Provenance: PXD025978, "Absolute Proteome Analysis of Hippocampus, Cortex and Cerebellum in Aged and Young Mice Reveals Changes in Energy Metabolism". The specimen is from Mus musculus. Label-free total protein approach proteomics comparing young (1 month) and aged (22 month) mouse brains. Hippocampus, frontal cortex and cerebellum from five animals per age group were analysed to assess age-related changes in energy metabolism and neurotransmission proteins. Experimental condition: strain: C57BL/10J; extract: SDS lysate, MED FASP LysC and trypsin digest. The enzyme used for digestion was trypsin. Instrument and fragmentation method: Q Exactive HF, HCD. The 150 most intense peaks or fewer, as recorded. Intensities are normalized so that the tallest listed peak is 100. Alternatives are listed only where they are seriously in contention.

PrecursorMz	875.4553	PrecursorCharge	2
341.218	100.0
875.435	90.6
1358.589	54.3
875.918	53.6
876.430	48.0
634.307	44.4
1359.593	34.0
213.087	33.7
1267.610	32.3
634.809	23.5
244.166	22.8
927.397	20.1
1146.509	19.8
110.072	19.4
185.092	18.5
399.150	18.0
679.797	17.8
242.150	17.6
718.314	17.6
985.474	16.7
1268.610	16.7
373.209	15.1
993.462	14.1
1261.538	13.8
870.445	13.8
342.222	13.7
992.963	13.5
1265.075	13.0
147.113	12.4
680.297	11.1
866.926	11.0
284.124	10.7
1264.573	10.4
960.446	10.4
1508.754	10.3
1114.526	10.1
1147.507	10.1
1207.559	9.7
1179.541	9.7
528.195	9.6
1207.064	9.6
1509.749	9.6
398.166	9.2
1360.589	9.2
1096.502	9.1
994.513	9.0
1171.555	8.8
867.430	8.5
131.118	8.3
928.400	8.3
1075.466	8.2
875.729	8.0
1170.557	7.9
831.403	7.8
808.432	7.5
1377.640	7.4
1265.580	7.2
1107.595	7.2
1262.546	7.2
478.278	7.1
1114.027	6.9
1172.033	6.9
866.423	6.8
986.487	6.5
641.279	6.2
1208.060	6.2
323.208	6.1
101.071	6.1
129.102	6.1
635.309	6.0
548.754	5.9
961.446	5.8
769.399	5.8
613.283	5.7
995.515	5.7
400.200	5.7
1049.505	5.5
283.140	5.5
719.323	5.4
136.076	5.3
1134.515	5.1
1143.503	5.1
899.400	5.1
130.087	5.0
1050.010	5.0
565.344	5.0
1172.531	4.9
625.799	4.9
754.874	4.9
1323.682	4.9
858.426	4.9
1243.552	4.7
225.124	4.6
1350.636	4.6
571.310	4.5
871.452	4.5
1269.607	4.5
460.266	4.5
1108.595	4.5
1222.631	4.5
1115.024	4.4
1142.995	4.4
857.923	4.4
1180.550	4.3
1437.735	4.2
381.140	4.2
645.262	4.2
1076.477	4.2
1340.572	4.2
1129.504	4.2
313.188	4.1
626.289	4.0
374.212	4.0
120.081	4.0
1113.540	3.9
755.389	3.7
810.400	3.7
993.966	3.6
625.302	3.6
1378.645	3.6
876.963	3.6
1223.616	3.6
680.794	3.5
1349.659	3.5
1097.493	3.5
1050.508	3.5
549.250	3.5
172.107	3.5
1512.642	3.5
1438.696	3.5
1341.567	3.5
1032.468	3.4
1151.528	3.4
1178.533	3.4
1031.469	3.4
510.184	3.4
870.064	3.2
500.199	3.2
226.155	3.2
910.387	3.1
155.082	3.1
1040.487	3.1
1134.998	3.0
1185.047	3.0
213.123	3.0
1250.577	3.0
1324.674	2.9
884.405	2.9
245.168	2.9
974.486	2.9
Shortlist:
1) LQANTDLWNEYRVK - good
Modified residues: none
Monoisotopic mass: 1748.8846 Da
Intensity explained: 9%
Backbone bonds with an ion: 9 of 13
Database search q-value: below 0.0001
Source protein: EPM2A-interacting protein 1 (Epm2aip1, Q8VEH5)
Protein positions: 511-524
Observed mass: 1748.896 Da
Order not fixed by the main ion series: L1-Q2, N9-E10, Y11-V13
Fragment matches:
242.150	b2
147.113	y1
1508.754	y12
1509.749	y12+i
994.513	y7
808.432	y6
1107.595	y8
101.071	immonium Q
129.102	y1-H2O
995.515	y7+i
136.076	immonium Y
130.087	y1-NH3
565.344	y4
754.874	y12^2
1323.682	y10
225.124	b2-NH3
1108.595	y8+i
1222.631	y9
313.188	b3
810.400	y13-NH3^2
625.302	b6-H2O